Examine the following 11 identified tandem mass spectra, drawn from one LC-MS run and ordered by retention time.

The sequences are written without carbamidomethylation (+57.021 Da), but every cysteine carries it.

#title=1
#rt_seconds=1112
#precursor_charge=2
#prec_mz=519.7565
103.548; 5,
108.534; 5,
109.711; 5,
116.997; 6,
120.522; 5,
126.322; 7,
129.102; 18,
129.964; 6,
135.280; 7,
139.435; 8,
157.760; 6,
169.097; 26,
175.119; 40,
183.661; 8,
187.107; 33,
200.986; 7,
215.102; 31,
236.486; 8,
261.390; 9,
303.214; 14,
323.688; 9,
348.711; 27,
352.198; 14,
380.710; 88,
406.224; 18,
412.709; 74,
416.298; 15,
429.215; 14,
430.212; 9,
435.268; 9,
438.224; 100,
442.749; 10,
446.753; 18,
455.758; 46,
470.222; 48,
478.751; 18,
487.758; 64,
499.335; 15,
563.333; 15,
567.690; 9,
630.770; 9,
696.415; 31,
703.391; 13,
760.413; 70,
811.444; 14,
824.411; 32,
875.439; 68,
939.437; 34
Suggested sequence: VDGGM[Oxidation]M[Oxidation]LKR, 0.99
Molecular formula: C41H75N13O14S2 | Matched intensity: 66% | Residues the ladder does not order: G3-M5
Fragment ions: [(175.119, "y1"), (303.214, "y2"), (416.298, "y3"), (563.333, "y4"), (824.411, "y7"), (412.709, "y7^2"), (939.437, "y8"), (470.222, "y8^2"), (215.102, "b2"), (499.335, "y4-64"), (703.391, "y6-64"), (760.413, "y7-64"), (380.710, "y7-64^2"), (875.439, "y8-64"), (438.224, "y8-64^2"), (187.107, "a2"), (487.758, "precursor-64^2")]

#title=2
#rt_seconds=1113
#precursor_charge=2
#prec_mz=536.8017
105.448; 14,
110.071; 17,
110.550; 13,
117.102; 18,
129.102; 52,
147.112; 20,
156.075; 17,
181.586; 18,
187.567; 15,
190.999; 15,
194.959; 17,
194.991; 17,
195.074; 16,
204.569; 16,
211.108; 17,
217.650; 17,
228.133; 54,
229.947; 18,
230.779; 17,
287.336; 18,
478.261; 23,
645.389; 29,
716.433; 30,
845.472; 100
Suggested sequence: VQEAVEAAKK, 0.90
Molecular formula: C46H81N13O16 | Matched intensity: 55% | Residues the ladder does not order: V1-Q2, V5-K9
Fragment ions: [(147.112, "y1"), (645.389, "y6"), (716.433, "y7"), (845.472, "y8"), (228.133, "b2"), (129.102, "y1-18"), (478.261, "y9-18^2"), (211.108, "b2-17")]

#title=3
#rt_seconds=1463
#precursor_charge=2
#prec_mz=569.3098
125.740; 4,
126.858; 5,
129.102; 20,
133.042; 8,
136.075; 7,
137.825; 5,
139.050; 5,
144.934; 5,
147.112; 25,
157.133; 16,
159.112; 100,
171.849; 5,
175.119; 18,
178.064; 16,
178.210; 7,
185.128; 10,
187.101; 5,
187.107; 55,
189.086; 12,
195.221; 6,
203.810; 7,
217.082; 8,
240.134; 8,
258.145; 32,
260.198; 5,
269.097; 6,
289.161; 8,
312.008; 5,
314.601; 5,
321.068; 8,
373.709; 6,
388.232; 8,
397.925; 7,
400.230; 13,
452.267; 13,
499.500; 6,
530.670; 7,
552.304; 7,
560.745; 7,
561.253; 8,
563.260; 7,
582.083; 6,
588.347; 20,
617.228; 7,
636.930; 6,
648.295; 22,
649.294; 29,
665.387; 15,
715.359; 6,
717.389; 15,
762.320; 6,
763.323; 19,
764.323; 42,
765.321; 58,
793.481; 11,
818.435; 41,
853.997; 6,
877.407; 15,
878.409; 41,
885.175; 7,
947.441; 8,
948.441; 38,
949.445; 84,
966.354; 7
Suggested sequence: SEQKIEYLK, 0.99
Molecular formula: C51H84N12O17 | Matched intensity: 17% | Residues the ladder does not order: S1-E2
Fragment ions: [(147.112, "y1"), (260.198, "y2"), (552.304, "y4"), (665.387, "y5"), (793.481, "y6"), (217.082, "b2"), (715.359, "b6"), (878.409, "b7"), (129.102, "y1-18"), (388.232, "y6-18^2"), (452.267, "y7-18^2"), (189.086, "a2"), (136.075, "imm(Y)")]

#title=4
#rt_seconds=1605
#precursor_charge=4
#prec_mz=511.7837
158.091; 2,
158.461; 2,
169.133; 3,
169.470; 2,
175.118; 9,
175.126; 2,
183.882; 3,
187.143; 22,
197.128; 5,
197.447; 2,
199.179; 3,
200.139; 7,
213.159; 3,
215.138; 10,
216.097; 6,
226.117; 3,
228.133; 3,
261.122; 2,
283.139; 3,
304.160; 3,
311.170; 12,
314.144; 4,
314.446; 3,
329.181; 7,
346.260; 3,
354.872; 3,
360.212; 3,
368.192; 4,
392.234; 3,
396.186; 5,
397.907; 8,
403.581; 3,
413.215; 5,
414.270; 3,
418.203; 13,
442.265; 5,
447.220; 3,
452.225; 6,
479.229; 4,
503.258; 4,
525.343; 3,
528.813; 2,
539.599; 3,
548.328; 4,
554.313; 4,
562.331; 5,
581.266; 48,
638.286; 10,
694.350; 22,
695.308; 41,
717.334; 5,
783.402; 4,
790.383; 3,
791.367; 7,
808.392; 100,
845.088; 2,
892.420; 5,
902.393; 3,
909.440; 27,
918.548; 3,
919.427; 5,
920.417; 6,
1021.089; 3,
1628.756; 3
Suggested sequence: KKPQEGDKIVILGGENYR, 0.90
Molecular formula: C90H150N26O28 | Matched intensity: 48% | Residues the ladder does not order: K1-D7, K8-V10, N16-Y17
Fragment ions: [(175.118, "y1"), (452.225, "y3"), (581.266, "y4"), (638.286, "y5"), (695.308, "y6"), (808.392, "y7"), (783.402, "b7"), (562.331, "b10^2"), (158.091, "y1-17"), (790.383, "y7-18"), (791.367, "y7-17"), (396.186, "y7-17^2"), (213.159, "IV internal"), (226.117, "PQ internal"), (228.133, "LGG internal")]
Probably co-isolated: LTNLYNER [z=2] - b2 215.138, y2 304.160, b3 329.181, y3 418.203, b4 442.265, y5 694.350, y7 909.440

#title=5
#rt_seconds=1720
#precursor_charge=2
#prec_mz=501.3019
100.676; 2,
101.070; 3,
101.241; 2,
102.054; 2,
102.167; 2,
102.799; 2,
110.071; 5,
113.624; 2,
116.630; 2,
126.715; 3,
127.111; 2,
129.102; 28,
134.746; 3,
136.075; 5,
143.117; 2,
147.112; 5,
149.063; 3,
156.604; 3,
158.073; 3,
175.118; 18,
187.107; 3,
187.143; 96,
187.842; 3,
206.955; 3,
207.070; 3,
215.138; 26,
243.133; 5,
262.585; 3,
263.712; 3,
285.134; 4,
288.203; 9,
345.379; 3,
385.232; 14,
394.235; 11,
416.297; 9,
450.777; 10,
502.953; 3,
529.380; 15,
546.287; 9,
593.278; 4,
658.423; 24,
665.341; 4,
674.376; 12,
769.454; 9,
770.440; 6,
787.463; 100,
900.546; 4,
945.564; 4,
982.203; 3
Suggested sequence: TLEELKIR, 0.99
Molecular formula: C44H80N12O14 | Matched intensity: 72% | Residues the ladder does not order: none
Fragment ions: [(175.118, "y1"), (288.203, "y2"), (416.297, "y3"), (529.380, "y4"), (658.423, "y5"), (787.463, "y6"), (394.235, "y6^2"), (900.546, "y7"), (450.777, "y7^2"), (215.138, "b2"), (769.454, "y6-18"), (770.440, "y6-17"), (385.232, "y6-18^2"), (187.143, "a2"), (243.133, "LE internal"), (102.054, "imm(E)")]

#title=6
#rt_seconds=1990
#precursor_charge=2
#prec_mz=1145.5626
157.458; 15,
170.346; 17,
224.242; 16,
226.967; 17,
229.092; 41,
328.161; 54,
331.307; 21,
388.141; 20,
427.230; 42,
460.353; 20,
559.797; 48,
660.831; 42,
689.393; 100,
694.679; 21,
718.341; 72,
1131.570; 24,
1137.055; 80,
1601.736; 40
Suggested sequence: NNVVLISDDSDRASDATLQTR, 0.90
Molecular formula: C92H156N30O38 | Matched intensity: 75% | Residues the ladder does not order: L5-D8, S10-D11, R12-D15, A16-R21
Fragment ions: [(689.393, "y6"), (559.797, "y10^2"), (660.831, "y12^2"), (718.341, "y13^2"), (229.092, "b2"), (328.161, "b3"), (427.230, "b4"), (1601.736, "b15"), (1137.055, "precursor-17^2")]

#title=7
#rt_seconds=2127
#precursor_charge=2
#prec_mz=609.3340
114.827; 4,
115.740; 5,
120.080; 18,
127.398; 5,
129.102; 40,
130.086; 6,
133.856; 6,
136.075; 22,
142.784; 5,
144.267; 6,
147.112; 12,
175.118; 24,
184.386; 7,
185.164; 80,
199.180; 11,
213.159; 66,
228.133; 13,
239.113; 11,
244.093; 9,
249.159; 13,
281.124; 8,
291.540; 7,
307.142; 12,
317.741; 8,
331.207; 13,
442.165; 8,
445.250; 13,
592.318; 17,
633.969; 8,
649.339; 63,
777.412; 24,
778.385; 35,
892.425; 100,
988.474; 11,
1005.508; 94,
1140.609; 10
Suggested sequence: VLLNEGFNGVR, 0.99
Molecular formula: C54H88N16O16 | Matched intensity: 70% | Residues the ladder does not order: V1-L2, G9-V10
Fragment ions: [(175.118, "y1"), (331.207, "y3"), (445.250, "y4"), (592.318, "y5"), (649.339, "y6"), (778.385, "y7"), (892.425, "y8"), (1005.508, "y9"), (213.159, "b2"), (988.474, "y9-17"), (185.164, "a2"), (228.133, "LN internal"), (244.093, "NE internal"), (120.080, "imm(F)")]

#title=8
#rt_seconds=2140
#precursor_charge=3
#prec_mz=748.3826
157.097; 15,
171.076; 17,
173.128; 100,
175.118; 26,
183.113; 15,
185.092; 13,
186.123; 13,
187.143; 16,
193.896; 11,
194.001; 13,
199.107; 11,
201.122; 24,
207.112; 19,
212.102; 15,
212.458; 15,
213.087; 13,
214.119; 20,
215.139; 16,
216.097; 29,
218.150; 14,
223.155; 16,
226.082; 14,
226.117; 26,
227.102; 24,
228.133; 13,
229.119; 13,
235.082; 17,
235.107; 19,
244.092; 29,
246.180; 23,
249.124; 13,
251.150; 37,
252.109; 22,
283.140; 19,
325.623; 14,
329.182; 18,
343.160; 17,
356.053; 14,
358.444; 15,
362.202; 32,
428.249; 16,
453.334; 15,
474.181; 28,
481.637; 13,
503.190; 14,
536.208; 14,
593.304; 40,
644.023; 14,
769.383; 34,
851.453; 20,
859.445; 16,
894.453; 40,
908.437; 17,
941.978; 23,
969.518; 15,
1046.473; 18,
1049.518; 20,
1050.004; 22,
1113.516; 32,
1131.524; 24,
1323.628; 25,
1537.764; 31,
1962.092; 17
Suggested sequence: VGEGIHLTLNENSVRFDTNK, 0.90
Molecular formula: C96H155N29O33 | Matched intensity: 18% | Residues the ladder does not order: V1-G2, E3-G4, T8-L9, N10-D17, T18-K20
Fragment ions: [(362.202, "y3"), (1323.628, "y11"), (1537.764, "y13"), (769.383, "y13^2"), (894.453, "y15^2"), (157.097, "b2"), (343.160, "b4"), (593.304, "b6")]

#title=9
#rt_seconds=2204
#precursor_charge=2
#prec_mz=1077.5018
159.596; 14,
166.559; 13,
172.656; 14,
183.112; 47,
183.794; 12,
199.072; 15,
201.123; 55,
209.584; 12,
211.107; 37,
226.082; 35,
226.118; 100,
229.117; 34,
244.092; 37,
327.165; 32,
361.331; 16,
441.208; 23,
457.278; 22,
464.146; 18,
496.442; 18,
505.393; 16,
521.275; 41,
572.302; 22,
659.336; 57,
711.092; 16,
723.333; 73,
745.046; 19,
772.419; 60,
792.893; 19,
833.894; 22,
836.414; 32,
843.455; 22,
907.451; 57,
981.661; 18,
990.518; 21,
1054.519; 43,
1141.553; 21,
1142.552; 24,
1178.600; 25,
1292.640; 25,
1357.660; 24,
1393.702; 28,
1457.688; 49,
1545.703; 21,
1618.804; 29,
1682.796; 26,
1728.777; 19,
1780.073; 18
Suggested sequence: EVENPQTNTSFALSDNM[Oxidation]LK, 0.99
Molecular formula: C90H144N24O35S | Matched intensity: 60% | Residues the ladder does not order: E1-V2, E3-N4, P5-Q6, T7-T9, S14-D15, N16-K19
Fragment ions: [(521.275, "y4"), (723.333, "y6"), (836.414, "y7"), (907.451, "y8"), (1054.519, "y9"), (1141.553, "y10"), (1457.688, "y13"), (1682.796, "y15"), (229.117, "b2"), (457.278, "y4-64"), (572.302, "y5-64"), (659.336, "y6-64"), (772.419, "y7-64"), (843.455, "y8-64"), (990.518, "y9-64"), (1178.600, "y11-64"), (1292.640, "y12-64"), (1618.804, "y15-64"), (211.107, "b2-18"), (201.123, "a2"), (327.165, "PQT internal"), (441.208, "NPQT internal"), (464.146, "SDNM[Oxidation] internal"), (1142.552, "y10 M+1")]

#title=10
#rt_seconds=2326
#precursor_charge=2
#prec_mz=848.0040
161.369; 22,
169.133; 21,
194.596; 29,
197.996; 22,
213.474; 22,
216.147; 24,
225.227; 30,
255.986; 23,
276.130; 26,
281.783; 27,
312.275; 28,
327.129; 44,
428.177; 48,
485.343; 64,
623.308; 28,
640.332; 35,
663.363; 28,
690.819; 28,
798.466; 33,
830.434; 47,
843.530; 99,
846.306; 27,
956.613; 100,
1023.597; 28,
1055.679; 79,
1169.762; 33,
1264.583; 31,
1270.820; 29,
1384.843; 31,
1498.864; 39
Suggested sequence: VPNDTIVLGLSTPLKK, 0.90
Molecular formula: C77H135N19O23 | Matched intensity: 55% | Residues the ladder does not order: D4-I6, G9-T12, P13-K16
Fragment ions: [(485.343, "y4"), (843.530, "y8"), (956.613, "y9"), (1055.679, "y10"), (1384.843, "y13"), (1498.864, "y14"), (798.466, "y15^2"), (640.332, "b6"), (623.308, "b6-17"), (169.133, "a2"), (327.129, "PND internal"), (428.177, "PNDT internal")]

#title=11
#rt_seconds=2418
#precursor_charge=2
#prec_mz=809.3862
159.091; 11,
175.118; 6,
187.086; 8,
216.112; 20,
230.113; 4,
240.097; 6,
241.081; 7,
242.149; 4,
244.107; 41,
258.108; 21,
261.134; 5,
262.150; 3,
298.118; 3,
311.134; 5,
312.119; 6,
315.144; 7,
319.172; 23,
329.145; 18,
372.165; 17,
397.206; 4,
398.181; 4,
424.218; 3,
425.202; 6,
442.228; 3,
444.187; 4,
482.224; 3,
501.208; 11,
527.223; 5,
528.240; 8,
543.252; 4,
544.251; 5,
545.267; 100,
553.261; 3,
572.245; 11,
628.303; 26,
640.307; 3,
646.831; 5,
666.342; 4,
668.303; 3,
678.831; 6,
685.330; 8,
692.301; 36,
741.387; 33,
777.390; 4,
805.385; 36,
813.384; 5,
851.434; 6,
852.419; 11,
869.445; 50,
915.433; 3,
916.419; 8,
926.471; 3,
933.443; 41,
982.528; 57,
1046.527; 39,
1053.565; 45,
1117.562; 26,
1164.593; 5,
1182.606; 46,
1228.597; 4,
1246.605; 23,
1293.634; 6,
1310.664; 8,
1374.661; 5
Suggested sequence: GWQEALQLM[Oxidation]PEGSR, 0.99
Molecular formula: C69H108N20O23S | Matched intensity: 89% | Residues the ladder does not order: G1-W2, P10-E11
Fragment ions: [(175.118, "y1"), (262.150, "y2"), (319.172, "y3"), (545.267, "y5"), (692.301, "y6"), (805.385, "y7"), (933.443, "y8"), (1046.527, "y9"), (1117.562, "y10"), (1246.605, "y11"), (1374.661, "y12"), (244.107, "b2"), (372.165, "b3"), (501.208, "b4"), (572.245, "b5"), (685.330, "b6"), (813.384, "b7"), (926.471, "b8"), (528.240, "y5-17"), (628.303, "y6-64"), (741.387, "y7-64"), (869.445, "y8-64"), (915.433, "y8-18"), (916.419, "y8-17"), (982.528, "y9-64"), (1053.565, "y10-64"), (1182.606, "y11-64"), (1228.597, "y11-18"), (1310.664, "y12-64"), (678.831, "y12-18^2"), (668.303, "b6-17"), (216.112, "a2"), (544.251, "a5"), (777.390, "precursor-64^2"), (230.113, "QE-28 internal"), (240.097, "QE-18 internal"), (242.149, "LQ internal"), (258.108, "QE internal"), (311.134, "QEA-18 internal"), (315.144, "WQ internal"), (329.145, "QEA internal"), (442.228, "QEAL internal"), (444.187, "WQE internal"), (159.091, "imm(W)")]

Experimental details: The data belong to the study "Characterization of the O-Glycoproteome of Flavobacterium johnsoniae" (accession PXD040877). The sample was prepared from Flavobacterium johnsoniae UW101. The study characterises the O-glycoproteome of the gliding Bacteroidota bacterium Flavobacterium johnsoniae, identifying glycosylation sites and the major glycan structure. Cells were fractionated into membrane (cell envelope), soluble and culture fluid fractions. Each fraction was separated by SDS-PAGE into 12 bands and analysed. Conditions of this sample: strain: UW101; extract: SDS-PAGE gel bands, trypsin digest. Cleaved with trypsin. Analysis was carried out on Orbitrap Fusion Lumos.